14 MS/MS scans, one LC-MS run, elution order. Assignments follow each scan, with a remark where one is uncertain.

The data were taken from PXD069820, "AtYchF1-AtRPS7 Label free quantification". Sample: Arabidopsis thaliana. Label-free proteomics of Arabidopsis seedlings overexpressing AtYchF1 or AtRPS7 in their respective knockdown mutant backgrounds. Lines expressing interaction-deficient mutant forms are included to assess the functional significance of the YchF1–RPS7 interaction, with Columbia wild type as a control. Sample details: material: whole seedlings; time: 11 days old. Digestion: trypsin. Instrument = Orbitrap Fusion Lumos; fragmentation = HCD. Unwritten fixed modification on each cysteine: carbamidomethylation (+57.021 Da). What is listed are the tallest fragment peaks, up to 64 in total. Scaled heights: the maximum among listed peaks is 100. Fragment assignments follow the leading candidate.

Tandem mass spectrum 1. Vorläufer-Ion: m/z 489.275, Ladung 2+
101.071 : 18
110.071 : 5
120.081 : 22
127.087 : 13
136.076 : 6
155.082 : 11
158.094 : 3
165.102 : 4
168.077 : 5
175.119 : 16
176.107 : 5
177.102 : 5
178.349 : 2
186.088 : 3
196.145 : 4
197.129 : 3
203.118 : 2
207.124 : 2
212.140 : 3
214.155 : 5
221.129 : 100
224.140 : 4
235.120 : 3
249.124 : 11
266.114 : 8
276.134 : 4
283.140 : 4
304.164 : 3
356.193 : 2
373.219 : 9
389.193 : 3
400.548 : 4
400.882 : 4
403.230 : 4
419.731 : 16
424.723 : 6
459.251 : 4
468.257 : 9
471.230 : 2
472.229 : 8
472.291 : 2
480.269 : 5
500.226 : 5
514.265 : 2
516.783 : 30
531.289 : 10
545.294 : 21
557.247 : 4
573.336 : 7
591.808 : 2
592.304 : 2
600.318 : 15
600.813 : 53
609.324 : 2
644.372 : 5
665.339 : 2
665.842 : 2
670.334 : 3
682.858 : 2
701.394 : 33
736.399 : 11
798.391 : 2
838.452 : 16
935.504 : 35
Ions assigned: y1 175.119; y3 373.219; y4 472.291; y5 573.336; y6 736.399; y1-NH3 158.094; y3-NH3 356.193; b2-H2O 224.140; a1 101.071; a2 214.155; parent-H2O^2 480.269; Y immonium 136.076
Call: QLYTVPTR
Confidence: 0.90
Matched intensity: 14%
Backbone bonds with an ion: 5 of 7
Cleavage: one end was not made by the enzyme

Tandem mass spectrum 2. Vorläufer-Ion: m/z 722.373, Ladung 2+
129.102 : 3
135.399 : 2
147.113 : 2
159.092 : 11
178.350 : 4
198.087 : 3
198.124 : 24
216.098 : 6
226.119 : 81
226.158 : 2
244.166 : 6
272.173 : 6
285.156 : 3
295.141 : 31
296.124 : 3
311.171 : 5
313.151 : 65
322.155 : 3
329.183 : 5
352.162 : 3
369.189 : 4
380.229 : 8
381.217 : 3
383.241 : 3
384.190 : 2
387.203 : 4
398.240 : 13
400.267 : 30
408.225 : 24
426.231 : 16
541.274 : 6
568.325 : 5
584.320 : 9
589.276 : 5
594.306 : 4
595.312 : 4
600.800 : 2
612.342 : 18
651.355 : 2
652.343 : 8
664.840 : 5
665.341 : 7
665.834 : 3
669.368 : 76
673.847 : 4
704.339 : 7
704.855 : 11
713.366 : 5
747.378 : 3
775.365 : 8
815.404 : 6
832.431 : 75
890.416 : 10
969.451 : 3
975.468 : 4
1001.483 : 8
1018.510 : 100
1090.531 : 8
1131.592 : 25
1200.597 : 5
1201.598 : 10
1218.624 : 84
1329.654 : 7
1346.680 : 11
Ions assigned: y1 147.113; y2 244.166; y3 400.267; y5 612.342; y6 669.368; y7 832.431; y8 1018.510; y9 1131.592; y10 1218.624; y11 1346.680; y11^2 673.847; b2 226.119; b3 313.151; b4 426.231; b10^2 600.800; y1-H2O 129.102; y3-NH3 383.241; y6-H2O 651.355; y6-NH3 652.343; y7-NH3 815.404; y8-NH3 1001.483; y10-NH3 1201.598; y11-NH3 1329.654; y11-H2O^2 664.840; y11-NH3^2 665.341; b3-H2O 295.141; b3-NH3 296.124; b4-H2O 408.225; b5-H2O 594.306; a2 198.124; a3 285.156; a4 398.240; parent-H2O^2 713.366; internal QS-H2O 198.087; internal QS 216.098; internal QSI-H2O 311.171; internal QSI 329.183; internal PDR 369.189; internal SIW 387.203; W immonium 159.092
Call: PQSIWYGPDRPK
Confidence: 0.99
Matched intensity: 86%
Backbone bonds with an ion: 10 of 11
Cleavage: one end was not made by the enzyme

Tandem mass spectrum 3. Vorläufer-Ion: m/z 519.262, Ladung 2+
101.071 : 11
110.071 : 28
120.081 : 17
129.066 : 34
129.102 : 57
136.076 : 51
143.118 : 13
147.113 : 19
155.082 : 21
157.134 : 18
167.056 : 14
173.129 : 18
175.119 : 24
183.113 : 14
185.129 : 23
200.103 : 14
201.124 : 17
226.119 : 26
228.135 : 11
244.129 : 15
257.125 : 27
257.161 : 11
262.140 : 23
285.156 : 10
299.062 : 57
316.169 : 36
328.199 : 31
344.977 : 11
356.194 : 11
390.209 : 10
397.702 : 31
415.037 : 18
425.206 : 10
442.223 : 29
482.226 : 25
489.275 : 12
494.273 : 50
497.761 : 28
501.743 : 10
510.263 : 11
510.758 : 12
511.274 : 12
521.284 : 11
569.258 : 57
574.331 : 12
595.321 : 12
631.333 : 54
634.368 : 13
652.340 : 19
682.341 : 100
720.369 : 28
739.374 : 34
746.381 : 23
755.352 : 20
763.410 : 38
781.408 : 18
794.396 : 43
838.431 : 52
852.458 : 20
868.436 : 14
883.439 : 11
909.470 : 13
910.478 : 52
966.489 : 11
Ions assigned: y1 175.119; y4 494.273; y5 631.333; y5^2 316.169; y6 794.396; y6^2 397.702; b2 244.129; b2-H2O 226.119; parent-H2O^2 510.263; H immonium 110.071; F immonium 120.081; Y immonium 136.076
Call: (+43.01)-SIYHATFR
Confidence: 0.80

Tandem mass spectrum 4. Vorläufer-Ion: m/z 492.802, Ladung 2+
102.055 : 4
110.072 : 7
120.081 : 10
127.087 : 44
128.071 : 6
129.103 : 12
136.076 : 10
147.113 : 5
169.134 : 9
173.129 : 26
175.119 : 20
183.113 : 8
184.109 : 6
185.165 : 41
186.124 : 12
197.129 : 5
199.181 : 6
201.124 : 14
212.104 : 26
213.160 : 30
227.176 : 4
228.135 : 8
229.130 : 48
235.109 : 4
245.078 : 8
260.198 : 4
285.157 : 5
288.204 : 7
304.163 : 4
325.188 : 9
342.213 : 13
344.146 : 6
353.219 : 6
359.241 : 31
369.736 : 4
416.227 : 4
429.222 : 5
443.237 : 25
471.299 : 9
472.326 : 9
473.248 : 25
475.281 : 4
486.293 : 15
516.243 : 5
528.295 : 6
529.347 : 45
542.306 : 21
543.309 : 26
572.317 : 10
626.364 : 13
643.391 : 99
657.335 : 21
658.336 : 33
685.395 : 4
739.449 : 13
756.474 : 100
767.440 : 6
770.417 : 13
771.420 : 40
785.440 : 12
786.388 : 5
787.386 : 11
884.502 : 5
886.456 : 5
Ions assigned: y1 175.119; y2 288.204; y3 359.241; y4 472.326; y5 529.347; y6 643.391; y7 756.474; b2 229.130; b3 342.213; b6 626.364; y7-NH3 739.449; b2-NH3 212.104; b3-NH3 325.188; internal LN 228.135; internal LNG 285.157
Call: (+43.01)-GKLNGIALR
Confidence: 0.65
Alternatives: GK(+43.01)LNGIALR (prob. 0.20)

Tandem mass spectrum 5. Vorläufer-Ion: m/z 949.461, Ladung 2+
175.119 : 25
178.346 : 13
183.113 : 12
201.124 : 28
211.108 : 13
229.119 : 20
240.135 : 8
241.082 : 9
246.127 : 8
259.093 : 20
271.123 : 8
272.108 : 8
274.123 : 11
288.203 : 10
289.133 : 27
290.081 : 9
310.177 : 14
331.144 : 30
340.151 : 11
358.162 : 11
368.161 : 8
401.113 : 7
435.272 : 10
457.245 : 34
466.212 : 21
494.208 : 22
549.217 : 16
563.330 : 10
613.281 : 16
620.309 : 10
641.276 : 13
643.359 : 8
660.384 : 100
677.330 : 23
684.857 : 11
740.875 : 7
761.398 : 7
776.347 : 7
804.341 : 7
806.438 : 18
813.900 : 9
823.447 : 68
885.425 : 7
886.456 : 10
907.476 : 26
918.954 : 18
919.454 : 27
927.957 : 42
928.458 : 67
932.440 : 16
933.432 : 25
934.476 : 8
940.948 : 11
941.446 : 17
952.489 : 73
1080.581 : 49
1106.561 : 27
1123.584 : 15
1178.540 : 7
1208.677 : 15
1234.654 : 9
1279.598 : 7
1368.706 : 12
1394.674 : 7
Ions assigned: -
Call: no confident match

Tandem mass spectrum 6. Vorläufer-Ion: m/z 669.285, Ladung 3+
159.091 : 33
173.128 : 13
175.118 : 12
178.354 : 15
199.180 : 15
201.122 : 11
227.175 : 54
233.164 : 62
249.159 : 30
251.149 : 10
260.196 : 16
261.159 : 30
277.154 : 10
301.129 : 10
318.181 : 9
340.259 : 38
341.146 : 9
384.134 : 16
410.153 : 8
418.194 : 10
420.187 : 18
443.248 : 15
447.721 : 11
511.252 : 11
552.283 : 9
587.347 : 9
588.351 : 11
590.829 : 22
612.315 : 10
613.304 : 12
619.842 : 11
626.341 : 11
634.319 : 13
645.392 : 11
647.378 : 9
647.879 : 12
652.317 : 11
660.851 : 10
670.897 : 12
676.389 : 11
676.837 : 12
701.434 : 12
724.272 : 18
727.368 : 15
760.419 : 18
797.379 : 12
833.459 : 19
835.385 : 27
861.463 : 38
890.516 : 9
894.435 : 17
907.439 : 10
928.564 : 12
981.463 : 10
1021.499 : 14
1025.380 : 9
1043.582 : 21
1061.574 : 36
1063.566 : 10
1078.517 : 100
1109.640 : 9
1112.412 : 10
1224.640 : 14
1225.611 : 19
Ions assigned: y3 420.187; y5 634.319; y6 797.379; y7 894.435; y7^2 447.721; y8 981.463; b3 384.134; b6 724.272; b8 1025.380; b9 1112.412; W immonium 159.091
Call: MDHPENWDSPYTLHYT
Confidence: 0.90
Matched intensity: 15%
Backbone bonds with an ion: 7 of 15
Cleavage: one end was not made by the enzyme

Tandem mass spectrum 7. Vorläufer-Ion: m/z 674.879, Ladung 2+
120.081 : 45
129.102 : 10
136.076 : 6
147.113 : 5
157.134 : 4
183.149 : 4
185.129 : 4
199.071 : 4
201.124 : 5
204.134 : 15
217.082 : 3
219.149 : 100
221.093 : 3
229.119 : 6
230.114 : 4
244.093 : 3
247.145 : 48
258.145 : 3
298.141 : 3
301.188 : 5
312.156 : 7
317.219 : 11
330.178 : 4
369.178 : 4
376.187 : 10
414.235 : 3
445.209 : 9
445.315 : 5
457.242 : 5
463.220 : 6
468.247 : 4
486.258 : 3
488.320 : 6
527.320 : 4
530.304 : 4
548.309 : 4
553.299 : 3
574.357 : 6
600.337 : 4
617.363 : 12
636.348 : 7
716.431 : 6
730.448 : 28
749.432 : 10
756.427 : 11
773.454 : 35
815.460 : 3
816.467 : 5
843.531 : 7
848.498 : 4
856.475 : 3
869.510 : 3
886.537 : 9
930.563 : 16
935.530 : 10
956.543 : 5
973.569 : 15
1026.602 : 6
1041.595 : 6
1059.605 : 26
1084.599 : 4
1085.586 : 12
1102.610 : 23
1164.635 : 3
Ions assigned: y1 147.113; y2 204.134; y3 317.219; y4 488.320; y5 617.363; y6 716.431; y7 773.454; y8 886.537; y9 973.569; y10 1102.610; b2 247.145; b3 376.187; b4 463.220; y1-H2O 129.102; y5-NH3 600.337; y7-NH3 756.427; y8-NH3 869.510; y9-NH3 956.543; y10-H2O 1084.599; y10-NH3 1085.586; b4-H2O 445.209; a2 219.149; internal ES-H2O 199.071; internal SL 201.124; internal ES 217.082; internal VE 229.119; internal SLG 258.145; internal EK(+43.01)I 414.235; internal GVEK(+43.01) 457.242; F immonium 120.081
Call: FVESLGVEK(+43.01)IGK
Confidence: 0.90
Matched intensity: 66%
Backbone bonds with an ion: 10 of 11

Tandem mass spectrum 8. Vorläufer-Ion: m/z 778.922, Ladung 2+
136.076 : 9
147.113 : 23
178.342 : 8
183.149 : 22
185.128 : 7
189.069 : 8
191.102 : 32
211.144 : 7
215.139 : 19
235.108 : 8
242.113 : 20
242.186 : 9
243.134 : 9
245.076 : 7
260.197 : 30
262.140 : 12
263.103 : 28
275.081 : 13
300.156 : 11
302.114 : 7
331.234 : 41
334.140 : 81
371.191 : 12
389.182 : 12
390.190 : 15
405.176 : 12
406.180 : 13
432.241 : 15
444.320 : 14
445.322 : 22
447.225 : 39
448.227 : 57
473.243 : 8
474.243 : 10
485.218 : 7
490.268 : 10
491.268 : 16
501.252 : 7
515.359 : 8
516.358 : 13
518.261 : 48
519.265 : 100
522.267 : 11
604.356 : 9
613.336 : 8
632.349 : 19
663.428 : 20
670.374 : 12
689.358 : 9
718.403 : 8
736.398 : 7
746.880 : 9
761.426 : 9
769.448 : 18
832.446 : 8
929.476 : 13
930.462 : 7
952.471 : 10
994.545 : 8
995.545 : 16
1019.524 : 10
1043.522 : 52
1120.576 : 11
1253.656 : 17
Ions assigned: y2 191.102; b2 242.186; b6 670.374; b7 769.448; b8 929.476; b9 1043.522; b9^2 522.267; b11 1253.656
Call: LKEVEAVCNPIITA
Confidence: 0.90
Matched intensity: 15%
Backbone bonds with an ion: 7 of 13
Cleavage: one end was not made by the enzyme

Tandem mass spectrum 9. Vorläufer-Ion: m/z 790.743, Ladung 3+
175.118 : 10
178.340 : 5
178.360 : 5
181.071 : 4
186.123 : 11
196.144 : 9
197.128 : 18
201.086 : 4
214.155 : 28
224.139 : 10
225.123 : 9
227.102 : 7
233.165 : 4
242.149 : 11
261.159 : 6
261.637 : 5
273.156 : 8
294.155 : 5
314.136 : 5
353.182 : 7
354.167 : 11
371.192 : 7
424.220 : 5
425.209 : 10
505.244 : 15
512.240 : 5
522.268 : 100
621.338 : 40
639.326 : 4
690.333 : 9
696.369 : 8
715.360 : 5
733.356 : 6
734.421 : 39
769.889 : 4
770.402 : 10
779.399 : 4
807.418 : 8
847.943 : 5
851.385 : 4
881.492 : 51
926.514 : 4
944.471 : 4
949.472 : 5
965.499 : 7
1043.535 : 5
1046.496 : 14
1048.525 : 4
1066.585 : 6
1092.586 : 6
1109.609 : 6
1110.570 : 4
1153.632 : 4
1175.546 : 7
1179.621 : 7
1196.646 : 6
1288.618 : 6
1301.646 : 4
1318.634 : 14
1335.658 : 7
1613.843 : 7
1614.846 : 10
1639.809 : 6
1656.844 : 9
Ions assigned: y1 175.118; y3 425.209; y4 522.268; y4^2 261.637; y5 621.338; y6 734.421; y7 881.492; y9 1109.609; y10 1196.646; y14 1656.844; b2 242.149; b3 371.192; b13 1318.634; y4-NH3 505.244; y9-NH3 1092.586; y10-NH3 1179.621; y14-NH3 1639.809; b2-H2O 224.139; b2-NH3 225.123; b3-H2O 353.182; b3-NH3 354.167; b4-H2O 424.220; b5-NH3 512.240; b7-H2O 696.369; a2 214.155; internal GK 186.123; internal VP 197.128; internal EA 201.086; internal PE 227.102; internal FL-CO 233.165; internal FL 261.159; internal SGK 273.156; internal PES 314.136
Call: QLEASGKPESFSGK(+43.01)FLVPSYR
Confidence: 0.90
Matched intensity: 73%
Backbone bonds with an ion: 12 of 20

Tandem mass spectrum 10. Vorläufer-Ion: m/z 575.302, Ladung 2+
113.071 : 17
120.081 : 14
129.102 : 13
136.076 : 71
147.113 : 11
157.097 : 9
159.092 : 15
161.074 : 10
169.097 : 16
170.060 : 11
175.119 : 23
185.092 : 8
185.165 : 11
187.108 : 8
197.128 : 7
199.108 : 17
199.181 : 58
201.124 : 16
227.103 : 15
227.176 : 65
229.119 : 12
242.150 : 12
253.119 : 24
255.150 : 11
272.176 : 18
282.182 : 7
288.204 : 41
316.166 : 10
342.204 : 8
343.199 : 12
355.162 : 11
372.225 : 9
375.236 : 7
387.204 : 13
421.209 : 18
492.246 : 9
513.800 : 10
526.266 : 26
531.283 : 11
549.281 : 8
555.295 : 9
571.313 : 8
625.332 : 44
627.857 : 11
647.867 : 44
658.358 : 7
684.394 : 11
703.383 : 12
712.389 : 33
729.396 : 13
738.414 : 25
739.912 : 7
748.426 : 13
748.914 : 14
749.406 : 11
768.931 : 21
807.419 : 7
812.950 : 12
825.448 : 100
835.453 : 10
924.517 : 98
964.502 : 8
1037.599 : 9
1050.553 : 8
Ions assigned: y2 253.119; y4 421.209; y5 492.246; b3 242.150; b4 343.199; b7 658.358; b8 729.396; F immonium 120.081; Y immonium 136.076
Call: AAVTPAFAPAYA
Confidence: 0.80

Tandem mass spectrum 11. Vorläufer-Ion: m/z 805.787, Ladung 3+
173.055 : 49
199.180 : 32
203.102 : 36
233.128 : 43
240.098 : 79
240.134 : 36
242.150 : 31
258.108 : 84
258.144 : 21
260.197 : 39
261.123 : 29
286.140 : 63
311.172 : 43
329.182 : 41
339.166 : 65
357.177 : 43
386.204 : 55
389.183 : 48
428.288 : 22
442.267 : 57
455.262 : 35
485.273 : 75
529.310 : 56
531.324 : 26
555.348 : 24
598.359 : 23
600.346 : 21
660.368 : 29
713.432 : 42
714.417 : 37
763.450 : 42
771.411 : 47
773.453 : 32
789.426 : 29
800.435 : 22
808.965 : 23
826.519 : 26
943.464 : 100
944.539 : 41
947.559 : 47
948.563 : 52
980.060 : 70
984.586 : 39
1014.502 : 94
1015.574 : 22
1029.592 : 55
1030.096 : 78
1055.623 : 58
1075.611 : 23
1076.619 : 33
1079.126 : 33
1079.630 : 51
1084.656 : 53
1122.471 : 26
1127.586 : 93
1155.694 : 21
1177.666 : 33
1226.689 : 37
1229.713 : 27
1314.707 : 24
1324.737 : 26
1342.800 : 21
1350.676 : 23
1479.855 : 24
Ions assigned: y5 531.324; y6 660.368; y7 773.453; y9 1015.574; y11 1229.713; y12 1342.800; y13 1479.855; y14^2 808.965; y17^2 944.539; y18^2 980.060; y19^2 1029.592; y20^2 1079.126; b2 258.108; b3 357.177; b2-H2O 240.098; b3-H2O 339.166; a3 329.182; y19^2+i 1030.096; y20^2+i 1079.630
Call: EQVVAGTLHHLTLEILEAGQKK picked at isotope +1
Confidence: 0.99
Matched intensity: 31%
Backbone bonds with an ion: 12 of 21

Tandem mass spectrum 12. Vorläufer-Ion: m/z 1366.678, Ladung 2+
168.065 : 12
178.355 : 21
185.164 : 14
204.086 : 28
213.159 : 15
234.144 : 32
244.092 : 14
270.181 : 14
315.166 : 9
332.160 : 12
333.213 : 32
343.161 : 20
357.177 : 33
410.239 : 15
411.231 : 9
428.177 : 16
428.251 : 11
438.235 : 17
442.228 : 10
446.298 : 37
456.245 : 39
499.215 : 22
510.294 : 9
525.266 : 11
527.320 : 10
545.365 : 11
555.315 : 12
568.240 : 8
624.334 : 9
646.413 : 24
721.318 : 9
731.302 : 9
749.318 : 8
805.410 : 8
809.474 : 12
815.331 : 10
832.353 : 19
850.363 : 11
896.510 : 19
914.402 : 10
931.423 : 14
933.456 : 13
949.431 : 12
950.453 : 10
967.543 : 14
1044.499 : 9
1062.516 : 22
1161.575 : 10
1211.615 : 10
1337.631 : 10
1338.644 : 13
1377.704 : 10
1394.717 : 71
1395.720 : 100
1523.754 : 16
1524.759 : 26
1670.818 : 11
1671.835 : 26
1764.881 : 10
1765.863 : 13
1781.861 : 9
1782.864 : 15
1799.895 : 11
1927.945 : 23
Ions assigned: y2 234.144; y3 333.213; y4 446.298; y5 545.365; y6 646.413; y7 809.474; y8 896.510; y9 967.543; y11 1211.615; y14 1524.759; y18 1927.945; b2 213.159; b3 270.181; b5 456.245; b6 555.315; b8 805.410; b10 933.456; b13 1337.631; y13-H2O 1377.704; y16-H2O 1781.861; y16-NH3 1782.864; b5-H2O 438.235; b7-H2O 624.334; b11-NH3 1044.499; a2 185.164; a5 428.251; a6 527.320; internal GAD 244.092; internal GADV 343.161; internal LGAD 357.177; b13+i 1338.644
Call: VLGADVSYGAQFEPSN(+0.98)EASYTVIVSK
Confidence: 0.60
Alternatives: VLGADVSYGAQFEPSNEASYTVIVSK picked at isotope +1 (prob. 0.25)

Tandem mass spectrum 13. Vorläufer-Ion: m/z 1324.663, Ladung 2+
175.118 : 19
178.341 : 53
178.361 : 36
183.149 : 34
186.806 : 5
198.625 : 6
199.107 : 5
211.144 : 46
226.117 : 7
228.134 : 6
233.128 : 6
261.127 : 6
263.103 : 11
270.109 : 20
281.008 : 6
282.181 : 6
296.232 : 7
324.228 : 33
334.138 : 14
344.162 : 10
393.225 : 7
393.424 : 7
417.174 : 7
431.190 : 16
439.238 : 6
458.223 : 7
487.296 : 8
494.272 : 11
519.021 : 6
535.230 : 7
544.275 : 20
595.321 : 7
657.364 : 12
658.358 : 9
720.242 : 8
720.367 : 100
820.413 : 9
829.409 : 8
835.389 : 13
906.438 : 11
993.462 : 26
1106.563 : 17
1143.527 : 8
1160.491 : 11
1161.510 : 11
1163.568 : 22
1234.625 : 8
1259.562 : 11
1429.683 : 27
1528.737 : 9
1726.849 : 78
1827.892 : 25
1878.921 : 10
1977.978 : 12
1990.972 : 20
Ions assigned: y1 175.118; y5 595.321; y10 1259.562; y12 1429.683; y13 1528.737; y15 1726.849; y16 1827.892; y17 1990.972; b2 263.103; b3 334.138; b4 431.190; b5 544.275; b6 657.364; b7 820.413; internal API 282.181; internal PII 324.228
Call: DFAPIIYTPTVGLVCQNYSGLYR picked at isotope +1
Confidence: 0.99
Matched intensity: 35%
Backbone bonds with an ion: 12 of 22

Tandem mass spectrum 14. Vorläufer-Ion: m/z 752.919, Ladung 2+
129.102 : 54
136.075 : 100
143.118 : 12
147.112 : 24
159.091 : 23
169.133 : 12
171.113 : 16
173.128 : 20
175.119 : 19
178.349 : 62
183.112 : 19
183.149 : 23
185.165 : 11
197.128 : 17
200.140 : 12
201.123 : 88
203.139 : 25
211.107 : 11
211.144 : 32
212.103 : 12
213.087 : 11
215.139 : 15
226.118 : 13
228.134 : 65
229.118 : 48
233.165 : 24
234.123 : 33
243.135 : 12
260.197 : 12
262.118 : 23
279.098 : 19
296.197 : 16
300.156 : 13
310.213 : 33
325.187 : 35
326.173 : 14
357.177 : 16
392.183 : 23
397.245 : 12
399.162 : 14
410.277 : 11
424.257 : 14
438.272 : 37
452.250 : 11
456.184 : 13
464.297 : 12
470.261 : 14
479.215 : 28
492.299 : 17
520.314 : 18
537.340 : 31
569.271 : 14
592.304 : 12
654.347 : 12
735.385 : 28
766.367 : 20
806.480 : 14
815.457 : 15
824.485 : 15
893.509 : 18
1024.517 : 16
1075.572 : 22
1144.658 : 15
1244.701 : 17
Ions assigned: y2 203.139; b2 228.134; b3 325.187; b4 438.272; b5 537.340; b8 824.485; y3-H2O 300.156; b2-NH3 211.107; b5-NH3 520.314; b8-H2O 806.480; b9-H2O 893.509; a2 200.140; a4 410.277; internal PLV 310.213; internal LYD 392.183; internal PLVS 397.245; internal NPLV 424.257; internal SLYD 479.215; Y immonium 136.075
Call: LNPLVSSLSLYDIA
Confidence: 0.85
Matched intensity: 35%
Backbone bonds with an ion: 6 of 13
Cleavage: one end was not made by the enzyme